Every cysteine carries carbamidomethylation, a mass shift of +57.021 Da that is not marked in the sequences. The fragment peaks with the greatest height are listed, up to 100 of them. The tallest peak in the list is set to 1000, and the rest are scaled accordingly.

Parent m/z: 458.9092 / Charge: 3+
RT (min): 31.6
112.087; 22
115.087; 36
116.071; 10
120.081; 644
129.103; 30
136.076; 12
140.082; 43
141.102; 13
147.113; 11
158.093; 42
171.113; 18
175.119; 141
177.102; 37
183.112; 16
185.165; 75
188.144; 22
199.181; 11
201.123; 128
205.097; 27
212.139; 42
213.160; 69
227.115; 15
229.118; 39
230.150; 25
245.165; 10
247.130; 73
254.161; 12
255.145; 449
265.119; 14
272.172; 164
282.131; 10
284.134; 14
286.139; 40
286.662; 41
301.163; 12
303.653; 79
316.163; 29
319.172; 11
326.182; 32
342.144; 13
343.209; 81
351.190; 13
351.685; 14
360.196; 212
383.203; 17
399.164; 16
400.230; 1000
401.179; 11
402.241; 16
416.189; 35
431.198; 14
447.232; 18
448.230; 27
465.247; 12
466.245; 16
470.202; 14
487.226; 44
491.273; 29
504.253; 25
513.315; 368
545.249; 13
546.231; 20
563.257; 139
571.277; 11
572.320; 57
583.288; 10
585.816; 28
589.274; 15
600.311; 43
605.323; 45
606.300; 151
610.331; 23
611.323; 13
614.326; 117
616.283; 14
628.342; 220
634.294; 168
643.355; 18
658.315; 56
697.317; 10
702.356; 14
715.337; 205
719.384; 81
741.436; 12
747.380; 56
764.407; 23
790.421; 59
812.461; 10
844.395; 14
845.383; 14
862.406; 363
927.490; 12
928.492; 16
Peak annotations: 175.119 y1 | 272.172 y2 | 343.209 y3 | 400.230 y4 | 513.315 y5 | 628.342 y6 | 812.461 y8 | 927.490 y9 | 585.816 y11^2+ | 614.326 y12^2+ | 205.097 b2 | 448.230 b4 | 563.257 b5 | 282.131 b5^2+ | 634.294 b6 | 747.380 b7 | 862.406 b8 | 158.093 y1-NH3 | 254.161 y2-H2O | 255.145 y2-NH3 | 326.182 y3-NH3 | 383.203 y4-NH3 | 610.331 y6-H2O | 605.323 y12-H2O^2+ | 545.249 b5-H2O | 546.231 b5-NH3 | 616.283 b6-H2O | 844.395 b8-H2O | 845.383 b8-NH3 | 177.102 a2 | 606.300 a6 | 719.384 a7 | 171.113 internal LG | 201.123 internal LD-CO | 229.118 internal LD | 286.139 internal DLG | 301.163 internal GSR | 416.189 internal GSRD | 112.087 imm. R-NH3 | 120.081 imm. F
Candidates:
  FGSRDALDLGAPR, 0.99
Mods: none; Formula: C59H95N19O19; Theoretical neutral mass: 1373.7052 Da; Matched intensity: 74%; Observed mass: 1373.706 Da

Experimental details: The sample: run type: standard. Fragmentation by HCD. The sample consists of synthetic peptides.